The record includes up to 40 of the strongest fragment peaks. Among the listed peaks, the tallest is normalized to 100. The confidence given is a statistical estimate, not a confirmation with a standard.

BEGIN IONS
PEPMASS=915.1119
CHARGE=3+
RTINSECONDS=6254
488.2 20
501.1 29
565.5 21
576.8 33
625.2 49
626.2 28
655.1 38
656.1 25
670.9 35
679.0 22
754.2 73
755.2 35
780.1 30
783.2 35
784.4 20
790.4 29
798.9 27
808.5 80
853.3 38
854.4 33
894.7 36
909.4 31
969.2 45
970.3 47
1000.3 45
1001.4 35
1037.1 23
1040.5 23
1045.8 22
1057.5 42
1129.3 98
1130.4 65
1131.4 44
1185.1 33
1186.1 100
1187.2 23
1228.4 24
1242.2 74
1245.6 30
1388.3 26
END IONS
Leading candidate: [TMT6plex]-YFDQWSESDQVEFVEHLISR
Probability correct: 0.99
Modified residues: a TMT 6/10/11-plex tag on the N-terminus
Calculated monoisotopic mass: 2742.3129 Da
Precursor error: +0.4 ppm
Matched intensity: 50%
Bond coverage: 13 of 19
Organism: Mus musculus
Fragment matches: 488.2 [y4]; 501.1 [y8^2]; 565.5 [y9^2]; 625.2 [y5]; 655.1 [b3]; 679.0 [y11^2]; 754.2 [y6]; 755.2 [y6+i]; 780.1 [y13^2]; 783.2 [b4]; 784.4 [b4+i]; 798.9 [b11-H2O^2]; 853.3 [y7]; 969.2 [b5]; 1000.3 [y8]; 1001.4 [y8+i]; 1129.3 [y9]; 1130.4 [y9+i]; 1185.1 [b17^2]; 1228.4 [y10]

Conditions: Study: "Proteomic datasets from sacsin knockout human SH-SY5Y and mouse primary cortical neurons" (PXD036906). The specimen is from Mus musculus. Proteolysis was carried out with trypsin. The fragmentation method was CID. MS2 resolution: low (0.5 m/z tolerance).